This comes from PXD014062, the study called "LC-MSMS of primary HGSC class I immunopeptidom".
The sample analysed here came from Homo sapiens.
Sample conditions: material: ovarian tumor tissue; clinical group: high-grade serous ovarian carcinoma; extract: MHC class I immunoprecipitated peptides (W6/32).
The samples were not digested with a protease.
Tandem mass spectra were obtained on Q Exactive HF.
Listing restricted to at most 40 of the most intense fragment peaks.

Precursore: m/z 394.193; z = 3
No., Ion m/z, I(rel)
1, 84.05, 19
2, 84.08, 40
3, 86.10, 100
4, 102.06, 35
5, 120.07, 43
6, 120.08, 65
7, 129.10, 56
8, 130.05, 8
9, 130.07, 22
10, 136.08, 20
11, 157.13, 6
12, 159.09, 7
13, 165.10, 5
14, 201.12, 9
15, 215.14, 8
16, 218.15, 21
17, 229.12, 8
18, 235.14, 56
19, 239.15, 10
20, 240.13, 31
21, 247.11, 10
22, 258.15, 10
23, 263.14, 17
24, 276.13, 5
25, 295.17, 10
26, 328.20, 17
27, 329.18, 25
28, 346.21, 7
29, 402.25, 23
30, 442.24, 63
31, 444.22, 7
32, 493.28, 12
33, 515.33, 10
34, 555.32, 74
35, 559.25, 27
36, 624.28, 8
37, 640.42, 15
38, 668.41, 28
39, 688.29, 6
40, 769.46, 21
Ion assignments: 218.15 (y2), 346.21 (y3), 493.28 (y4), 258.15 (b2), 444.22 (b3), 559.25 (b4), 688.29 (b5), 201.12 (y2-NH3), 328.20 (y3-H2O), 329.18 (y3-NH3), 240.13 (b2-H2O), 84.05 (imm. E-H2O), 84.08 (imm. K-NH3), 102.06 (imm. E), 120.08 (imm. F), 159.09 (imm. W)
Best match: KEWDEFQKA
Match probability: 0.99
Mods: none
Chemical formula: C54H77N13O17
Share of listed intensity explained: 35%
Backbone bonds with an ion: 6 of 8
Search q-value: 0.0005
Taxon: Homo sapiens
Order taken from the database: K1-E2, K8-A9